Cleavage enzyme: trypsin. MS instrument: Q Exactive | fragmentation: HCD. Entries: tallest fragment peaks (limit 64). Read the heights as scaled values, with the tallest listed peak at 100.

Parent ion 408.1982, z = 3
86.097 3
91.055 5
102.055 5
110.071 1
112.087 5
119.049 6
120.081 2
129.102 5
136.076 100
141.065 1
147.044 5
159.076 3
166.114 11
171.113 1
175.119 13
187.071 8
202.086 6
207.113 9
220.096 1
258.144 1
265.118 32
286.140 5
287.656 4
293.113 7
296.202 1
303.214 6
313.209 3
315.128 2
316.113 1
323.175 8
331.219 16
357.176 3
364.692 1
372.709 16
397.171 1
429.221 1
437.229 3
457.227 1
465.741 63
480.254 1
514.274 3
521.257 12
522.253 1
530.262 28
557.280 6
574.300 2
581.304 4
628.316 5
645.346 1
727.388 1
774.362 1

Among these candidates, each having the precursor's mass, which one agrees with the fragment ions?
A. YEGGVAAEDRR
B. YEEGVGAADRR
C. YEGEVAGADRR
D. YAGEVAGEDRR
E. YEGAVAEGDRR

Option C. Number of matched b and y ions: 7 for A, 9 for B, 12 for C, 4 for D and 7 for E.

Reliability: 99%
Interpreted peaks: imm E at 102.055 | imm R-NH3 at 112.087 | imm Y at 136.076 | int EG-CO at 159.076 | y2++ at 166.114 | int VA at 171.113 | y1+ at 175.119 | int EG at 187.071 | a2+ at 265.118 | int GEV at 286.140 | y5++ at 287.656 | b2+ at 293.113 | y2-H2O+ at 313.209 | int AGAD at 315.128 | int EGE at 316.113 | y6++ at 323.175 | y2+ at 331.219 | int GEVA at 357.176 | y7++ at 372.709 | y3-NH3+ at 429.221 | y8++ at 437.229 | y9-NH3++ at 457.227 | y9++ at 465.741 | y10-H2O++ at 521.257 | y10++ at 530.262 | y5-NH3+ at 557.280 | y5+ at 574.300 | y6-NH3+ at 628.316 | y6+ at 645.346 | y7-NH3+ at 727.388